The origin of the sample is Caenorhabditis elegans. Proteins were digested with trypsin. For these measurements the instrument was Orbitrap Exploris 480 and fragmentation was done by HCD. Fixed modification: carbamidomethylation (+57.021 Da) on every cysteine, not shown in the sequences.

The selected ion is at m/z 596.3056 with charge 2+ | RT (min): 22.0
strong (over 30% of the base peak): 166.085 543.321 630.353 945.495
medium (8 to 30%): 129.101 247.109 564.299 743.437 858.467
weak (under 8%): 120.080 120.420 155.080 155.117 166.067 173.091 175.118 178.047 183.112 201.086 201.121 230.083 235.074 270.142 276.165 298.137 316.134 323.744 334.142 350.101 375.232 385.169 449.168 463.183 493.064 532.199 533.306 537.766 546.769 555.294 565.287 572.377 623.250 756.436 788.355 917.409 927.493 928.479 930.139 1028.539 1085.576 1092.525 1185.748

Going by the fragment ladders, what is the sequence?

Precursor neutral mass is 1190.597 Da (m/z 596.3056, charge state 2+).

y series, read from the C-terminus, beginning at water plus a proton (19.018):
y1 175.118: +156.100 = R
y2 276.165: +101.047 = T
y3 375.232: +99.067 = V
y5 543.321: +168.089 = possibly A + P (order not shown)
y6 630.353: +87.032 = S
y7 743.437: +113.084 = L/I
y8 858.467: +115.030 = D
y9 945.495: +87.028 = S
y10 1092.525: +147.030 = M(+15.99)
From the end of the y ladder to the whole peptide (MH+): 99.08 = V

Start at 1.007 (a proton) and follow the b series from the N-terminus:
b2 247.109: +246.102 = possibly M(+15.99) + V (order not shown)
b3 334.142: +87.033 = S
b4 449.168: +115.026 = D

Combined: VM[Oxidation]SDLS[168.089 Da]VTR. These steps give only the mass of each gap. Leu and Ile weigh the same, so both are written L.

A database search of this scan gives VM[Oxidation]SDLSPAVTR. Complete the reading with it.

168.089 = PA (calculated 168.090)
Total: 1190.597 Da calculated, 1190.597 Da from the precursor.

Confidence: 99%
What each peak is: y9 (945.50), y5 (543.32), y6 (630.35), y7 (743.44), b2 (247.11), y8 (858.47), y2 (276.17), b2-CH4SO (183.11), y10-H2O^2 (537.77), y9-H2O (927.49), b4 (449.17), int M[Oxidation]SD (350.10), int M[Oxidation]S (235.07), y1 (175.12), y10 (1092.53), b3 (334.14), y10^2 (546.77), int M[Oxidation]SDL (463.18), b3-H2O (316.13), y3 (375.23), b4-CH4SO (385.17), int LS (201.12), b3-CH4SO (270.14)